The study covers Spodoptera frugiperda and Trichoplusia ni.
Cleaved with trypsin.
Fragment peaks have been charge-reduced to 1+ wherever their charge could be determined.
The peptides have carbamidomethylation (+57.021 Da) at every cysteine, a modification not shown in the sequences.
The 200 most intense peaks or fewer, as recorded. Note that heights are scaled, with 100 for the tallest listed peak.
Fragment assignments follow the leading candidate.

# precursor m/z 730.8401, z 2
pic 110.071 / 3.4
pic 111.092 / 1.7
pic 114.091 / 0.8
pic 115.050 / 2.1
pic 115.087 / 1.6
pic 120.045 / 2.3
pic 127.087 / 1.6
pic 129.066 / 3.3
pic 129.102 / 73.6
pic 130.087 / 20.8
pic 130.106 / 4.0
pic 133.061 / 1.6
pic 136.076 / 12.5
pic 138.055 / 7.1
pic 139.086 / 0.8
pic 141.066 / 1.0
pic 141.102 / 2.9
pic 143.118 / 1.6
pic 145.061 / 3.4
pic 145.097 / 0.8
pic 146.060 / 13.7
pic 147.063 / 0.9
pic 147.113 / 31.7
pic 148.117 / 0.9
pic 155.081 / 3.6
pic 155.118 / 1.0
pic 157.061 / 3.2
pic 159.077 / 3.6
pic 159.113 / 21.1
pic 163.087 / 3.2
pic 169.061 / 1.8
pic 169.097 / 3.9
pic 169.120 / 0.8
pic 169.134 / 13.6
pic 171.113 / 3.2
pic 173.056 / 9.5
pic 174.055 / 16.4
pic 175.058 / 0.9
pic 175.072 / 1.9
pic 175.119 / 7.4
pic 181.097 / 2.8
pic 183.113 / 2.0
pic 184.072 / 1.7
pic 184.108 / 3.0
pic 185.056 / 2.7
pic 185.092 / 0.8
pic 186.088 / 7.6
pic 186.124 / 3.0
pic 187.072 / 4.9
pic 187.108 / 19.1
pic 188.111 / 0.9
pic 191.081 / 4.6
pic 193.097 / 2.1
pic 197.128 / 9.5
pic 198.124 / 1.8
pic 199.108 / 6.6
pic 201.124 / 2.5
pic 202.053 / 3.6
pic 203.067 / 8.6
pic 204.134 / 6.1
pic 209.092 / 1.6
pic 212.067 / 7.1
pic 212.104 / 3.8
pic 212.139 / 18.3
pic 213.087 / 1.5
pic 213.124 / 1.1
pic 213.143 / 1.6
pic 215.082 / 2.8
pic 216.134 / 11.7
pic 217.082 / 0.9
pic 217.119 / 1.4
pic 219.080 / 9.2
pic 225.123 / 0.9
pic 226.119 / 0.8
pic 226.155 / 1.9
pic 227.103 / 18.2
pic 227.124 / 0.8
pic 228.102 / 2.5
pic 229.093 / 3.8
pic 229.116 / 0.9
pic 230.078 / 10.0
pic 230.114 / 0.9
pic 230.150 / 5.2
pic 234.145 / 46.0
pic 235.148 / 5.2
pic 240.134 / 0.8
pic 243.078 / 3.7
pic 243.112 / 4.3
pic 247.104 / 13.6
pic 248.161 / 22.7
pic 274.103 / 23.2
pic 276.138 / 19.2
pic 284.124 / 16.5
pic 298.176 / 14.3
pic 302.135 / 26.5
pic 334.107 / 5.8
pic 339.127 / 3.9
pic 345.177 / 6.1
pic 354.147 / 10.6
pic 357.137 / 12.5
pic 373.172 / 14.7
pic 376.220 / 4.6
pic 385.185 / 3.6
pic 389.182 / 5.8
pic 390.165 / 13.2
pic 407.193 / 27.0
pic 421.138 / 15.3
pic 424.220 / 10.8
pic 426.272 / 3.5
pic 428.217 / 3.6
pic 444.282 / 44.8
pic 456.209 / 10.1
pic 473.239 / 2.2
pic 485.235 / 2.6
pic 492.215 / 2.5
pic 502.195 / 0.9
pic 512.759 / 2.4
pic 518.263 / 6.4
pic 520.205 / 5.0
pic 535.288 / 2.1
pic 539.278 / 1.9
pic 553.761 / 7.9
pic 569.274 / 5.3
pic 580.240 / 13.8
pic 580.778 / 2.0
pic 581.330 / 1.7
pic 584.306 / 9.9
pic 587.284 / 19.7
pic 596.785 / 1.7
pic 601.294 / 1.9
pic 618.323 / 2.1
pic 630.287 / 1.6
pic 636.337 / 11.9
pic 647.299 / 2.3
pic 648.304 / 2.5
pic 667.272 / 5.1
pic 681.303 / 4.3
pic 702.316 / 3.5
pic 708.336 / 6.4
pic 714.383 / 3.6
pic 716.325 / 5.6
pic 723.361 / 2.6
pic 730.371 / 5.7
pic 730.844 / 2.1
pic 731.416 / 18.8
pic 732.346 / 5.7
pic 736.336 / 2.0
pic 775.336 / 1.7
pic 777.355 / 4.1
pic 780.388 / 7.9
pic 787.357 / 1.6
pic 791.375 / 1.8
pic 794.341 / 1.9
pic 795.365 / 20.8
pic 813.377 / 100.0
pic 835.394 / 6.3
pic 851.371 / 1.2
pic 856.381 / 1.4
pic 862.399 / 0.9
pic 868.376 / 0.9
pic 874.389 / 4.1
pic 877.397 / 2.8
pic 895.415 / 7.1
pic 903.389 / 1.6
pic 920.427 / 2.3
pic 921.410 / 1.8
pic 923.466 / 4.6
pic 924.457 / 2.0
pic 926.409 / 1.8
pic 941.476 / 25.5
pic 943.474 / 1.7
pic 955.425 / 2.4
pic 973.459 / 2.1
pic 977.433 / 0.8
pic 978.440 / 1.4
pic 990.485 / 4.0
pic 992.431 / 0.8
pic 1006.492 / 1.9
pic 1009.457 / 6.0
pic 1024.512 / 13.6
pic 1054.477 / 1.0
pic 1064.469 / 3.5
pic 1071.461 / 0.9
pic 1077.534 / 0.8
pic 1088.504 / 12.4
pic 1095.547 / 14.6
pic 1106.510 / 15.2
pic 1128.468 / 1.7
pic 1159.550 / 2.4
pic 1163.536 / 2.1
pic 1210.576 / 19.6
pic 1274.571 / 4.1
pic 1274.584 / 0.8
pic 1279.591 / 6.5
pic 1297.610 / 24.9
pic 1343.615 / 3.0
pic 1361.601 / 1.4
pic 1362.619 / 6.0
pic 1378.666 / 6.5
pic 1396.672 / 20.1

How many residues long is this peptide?
12 residues long.

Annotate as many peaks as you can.
129.102 → y1-H2O
130.087 → y1-NH3
130.106 → y1-H2O+i
136.076 → immonium Y
147.113 → y1
148.117 → y1+i
159.113 → a2
169.097 → b2-H2O
187.108 → b2
188.111 → b2+i
216.134 → y2-H2O
217.119 → y2-NH3
234.145 → y2
235.148 → y2+i
274.103 → int(SDA)
284.124 → b3-H2O
302.135 → b3
334.107 → int(DAM[+15.9949])
345.177 → a4
373.172 → b4
390.165 → int(PEY)
407.193 → y6^2
421.138 → int(SDAM[+15.9949])
424.220 → y3
456.209 → b5-CH4SO
492.215 → a5
502.195 → b5-H2O
518.263 → int(KPEY)
520.205 → b5
569.274 → y4-H2O
580.240 → int(PEYW[+3.9949])
584.306 → b6-CH4SO
587.284 → y4
630.287 → b6-H2O
648.304 → b6
667.272 → int(PEYW[+3.9949]S)
681.303 → y11^2
716.325 → y5
730.844 → parent^2
795.365 → y6-H2O
813.377 → y6
856.381 → b8-H2O
923.466 → y7-H2O
941.476 → y7
973.459 → b9-CH4SO
1024.512 → y8-CH4SO
1088.504 → y8
1095.547 → y9-CH4SO
1159.550 → y9
1163.536 → b10-CH4SO
1210.576 → y10-CH4SO
1274.571 → y10
1297.610 → y11-CH4SO
1361.601 → y11

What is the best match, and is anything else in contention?
1. VSDAM[+15.9949]KPEYW[+3.9949]SK (probable, 90%)

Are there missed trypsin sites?
There are none.

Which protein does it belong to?
Eukaryotic translation initiation factor 3 subunit C (LOC118274724, A0A2H1V5U3, Spodoptera frugiperda), residues 369 to 380 (not unique: other genes encoding it, 1).

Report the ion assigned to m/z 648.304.
m/z 648.304 is labelled b6, which refers to the first 6 residues (VSDAMK), charge 1+.